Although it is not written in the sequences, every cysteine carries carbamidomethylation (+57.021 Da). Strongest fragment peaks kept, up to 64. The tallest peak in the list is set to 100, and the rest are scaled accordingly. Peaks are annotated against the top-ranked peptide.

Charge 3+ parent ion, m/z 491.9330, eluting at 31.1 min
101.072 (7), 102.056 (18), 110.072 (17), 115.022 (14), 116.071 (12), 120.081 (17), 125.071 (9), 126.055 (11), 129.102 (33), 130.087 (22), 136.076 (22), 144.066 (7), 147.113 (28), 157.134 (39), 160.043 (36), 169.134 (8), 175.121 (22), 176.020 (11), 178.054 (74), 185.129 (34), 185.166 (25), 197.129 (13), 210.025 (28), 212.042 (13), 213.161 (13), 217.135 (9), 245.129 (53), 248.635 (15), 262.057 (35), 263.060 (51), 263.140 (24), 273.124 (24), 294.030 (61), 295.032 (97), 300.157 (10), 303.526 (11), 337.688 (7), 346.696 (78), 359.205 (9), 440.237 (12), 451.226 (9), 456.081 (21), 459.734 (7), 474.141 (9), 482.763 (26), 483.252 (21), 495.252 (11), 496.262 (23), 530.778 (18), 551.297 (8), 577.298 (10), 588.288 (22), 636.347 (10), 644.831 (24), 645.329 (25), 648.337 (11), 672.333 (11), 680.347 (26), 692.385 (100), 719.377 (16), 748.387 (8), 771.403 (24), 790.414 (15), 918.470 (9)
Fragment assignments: 101.072 (immonium Q), 102.056 (immonium E), 129.102 (y1-18), 130.087 (y1-17), 147.113 (y1), 300.157 (b6-17^2+), 551.297 (y9^2+), 636.347 (y11^2+)
Candidate: TTAVKDQLIENNK - 0.85
Elemental formula: C62H108N18O23 | Calculated monoisotopic mass: 1472.7835 Da | Bonds covered: 3 of 12 | Protein match: Isoleucine--tRNA ligase (ileS, A0A3D9KI96) | Location: 405-417 | Stretches of unproven order: A3-V4, K5-N12

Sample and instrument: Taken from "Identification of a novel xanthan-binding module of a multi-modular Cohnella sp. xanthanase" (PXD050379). Taxon: Cohnella sp. Sample conditions: strain: 56 VKM B-36720; genome: JAZDQE000000000; material: culture supernatant (secretome); extract: in-gel tryptic digest. Proteolytic enzyme: trypsin. Acquired on Q Exactive HF with HCD.